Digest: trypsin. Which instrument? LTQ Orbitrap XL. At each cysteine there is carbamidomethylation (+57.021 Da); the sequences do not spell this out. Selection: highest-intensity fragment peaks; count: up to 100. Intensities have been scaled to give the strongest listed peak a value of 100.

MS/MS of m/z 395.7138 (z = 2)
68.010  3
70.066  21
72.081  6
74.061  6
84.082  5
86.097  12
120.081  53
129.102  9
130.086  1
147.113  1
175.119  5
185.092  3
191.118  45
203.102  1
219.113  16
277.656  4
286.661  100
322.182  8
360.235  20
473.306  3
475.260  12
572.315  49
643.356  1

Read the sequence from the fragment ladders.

The 2+ precursor ion, m/z 395.7138, has neutral mass 789.413 Da.

y-ion ladder, read starting at the C-terminus, from H2O plus a proton (19.018):
y1 175.119: +156.101 = R
y3 360.235: +185.116 = perhaps G + K (order unknown)
y4 475.260: +115.025 = D
y5 572.315: +97.055 = P
y6 643.356: +71.041 = A
Going from the last y ion to the whole peptide (MH+): 147.06 = F

Combined: FAPD(185.116 Da)R. These steps give only the mass of each gap.

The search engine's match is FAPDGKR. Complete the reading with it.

185.116 Da is GK, whose residues add up to 185.116.
Total: 789.413 Da calculated, 789.413 Da from the precursor.

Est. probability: 99%
Peak identities: 70.066 (immonium P), 84.082 (immonium K-NH3), 120.081 (immonium F), 175.119 (y1), 191.118 (a2), 219.113 (b2), 277.656 (y5-H2O²⁺), 286.661 (y5²⁺), 322.182 (y6²⁺), 360.235 (y3), 475.260 (y4), 572.315 (y5), 643.356 (y6)